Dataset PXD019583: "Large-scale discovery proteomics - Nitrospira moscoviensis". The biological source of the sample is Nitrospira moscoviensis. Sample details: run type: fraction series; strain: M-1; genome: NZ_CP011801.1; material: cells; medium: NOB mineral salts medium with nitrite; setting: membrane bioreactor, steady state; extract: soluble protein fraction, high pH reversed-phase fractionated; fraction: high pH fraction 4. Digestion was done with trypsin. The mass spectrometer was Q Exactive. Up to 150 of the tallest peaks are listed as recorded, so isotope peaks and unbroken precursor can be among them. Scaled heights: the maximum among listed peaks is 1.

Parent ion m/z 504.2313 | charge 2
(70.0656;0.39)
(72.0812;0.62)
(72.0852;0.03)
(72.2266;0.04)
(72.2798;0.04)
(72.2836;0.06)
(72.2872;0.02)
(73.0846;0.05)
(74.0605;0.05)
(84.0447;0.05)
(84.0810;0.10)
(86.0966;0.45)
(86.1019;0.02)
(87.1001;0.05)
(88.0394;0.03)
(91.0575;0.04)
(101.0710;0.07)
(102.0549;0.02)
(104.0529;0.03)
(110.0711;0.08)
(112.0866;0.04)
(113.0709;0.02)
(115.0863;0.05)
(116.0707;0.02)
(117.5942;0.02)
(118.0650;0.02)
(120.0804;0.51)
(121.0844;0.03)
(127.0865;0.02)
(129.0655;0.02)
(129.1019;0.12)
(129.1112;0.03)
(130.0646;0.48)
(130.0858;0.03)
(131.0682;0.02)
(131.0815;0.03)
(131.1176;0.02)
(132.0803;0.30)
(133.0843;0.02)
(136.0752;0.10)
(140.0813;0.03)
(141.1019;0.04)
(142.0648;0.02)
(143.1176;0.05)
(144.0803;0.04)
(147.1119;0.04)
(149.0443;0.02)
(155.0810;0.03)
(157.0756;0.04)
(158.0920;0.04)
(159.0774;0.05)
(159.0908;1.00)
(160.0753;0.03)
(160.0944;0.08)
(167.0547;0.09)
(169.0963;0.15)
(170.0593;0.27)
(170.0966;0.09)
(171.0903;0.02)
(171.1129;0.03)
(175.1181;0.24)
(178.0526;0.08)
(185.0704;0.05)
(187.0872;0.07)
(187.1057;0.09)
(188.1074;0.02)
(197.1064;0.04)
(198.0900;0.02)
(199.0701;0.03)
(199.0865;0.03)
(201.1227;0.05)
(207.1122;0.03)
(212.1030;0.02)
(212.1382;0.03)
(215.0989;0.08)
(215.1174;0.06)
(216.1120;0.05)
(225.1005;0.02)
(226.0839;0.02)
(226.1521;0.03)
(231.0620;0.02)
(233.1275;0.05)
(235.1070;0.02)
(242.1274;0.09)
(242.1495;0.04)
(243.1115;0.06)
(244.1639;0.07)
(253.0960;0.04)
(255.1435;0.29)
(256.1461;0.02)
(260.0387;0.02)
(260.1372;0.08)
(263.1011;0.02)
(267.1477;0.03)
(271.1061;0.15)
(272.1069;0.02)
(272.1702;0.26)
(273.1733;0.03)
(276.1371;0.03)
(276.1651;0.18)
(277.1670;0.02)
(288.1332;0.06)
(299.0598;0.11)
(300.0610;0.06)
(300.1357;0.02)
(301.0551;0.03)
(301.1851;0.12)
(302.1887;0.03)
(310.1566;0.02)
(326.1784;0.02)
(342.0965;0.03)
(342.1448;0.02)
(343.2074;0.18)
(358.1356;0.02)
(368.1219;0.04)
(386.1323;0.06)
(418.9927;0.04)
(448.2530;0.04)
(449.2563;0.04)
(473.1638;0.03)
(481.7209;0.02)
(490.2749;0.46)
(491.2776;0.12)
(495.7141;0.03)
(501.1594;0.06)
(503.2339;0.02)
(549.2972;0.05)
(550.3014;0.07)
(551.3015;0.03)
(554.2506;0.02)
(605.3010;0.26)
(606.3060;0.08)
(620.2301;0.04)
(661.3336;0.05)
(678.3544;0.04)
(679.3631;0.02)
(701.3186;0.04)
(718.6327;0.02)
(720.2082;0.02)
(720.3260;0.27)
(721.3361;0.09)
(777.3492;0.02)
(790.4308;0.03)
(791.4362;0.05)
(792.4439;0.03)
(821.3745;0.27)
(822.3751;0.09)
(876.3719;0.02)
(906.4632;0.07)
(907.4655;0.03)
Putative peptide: WTDDFAPR (very high, 99%)
Monoisotopic mass: 1006.4508 Da; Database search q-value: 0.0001; Organism: Nitrospira moscoviensis; Order not shown by the fragments: none
Peak identities: 159.0908 (imm(W)), 120.0804 (imm(F)), 490.2749 (y4), 70.0656 (imm(P)), 255.1435 (y2-NH3), 720.3260 (y6), 821.3745 (y7), 272.1702 (y2), 605.3010 (y5), 175.1181 (y1), 343.2074 (y3), 169.0963 (AP internal), 491.2776 (y4 13C), 721.3361 (y6 13C), 822.3751 (y7 13C), 160.0944 (imm(W) 13C), 606.3060 (y5 13C), 260.1372 (a2), 288.1332 (b2), 74.0605 (imm(T)), 158.0920 (y1-NH3), 112.0866 (imm(R-NH3)), 141.1019 (AP-CO internal), 273.1733 (y2 13C), 129.1112 (imm(R)), 121.0844 (imm(F) 13C), 88.0394 (imm(D)), 495.7141 (prec-NH3^2), 235.1070 (DF-CO internal), 263.1011 (DF internal), 256.1461 (y2-NH3 13C), 326.1784 (y3-NH3), 231.0620 (DD internal)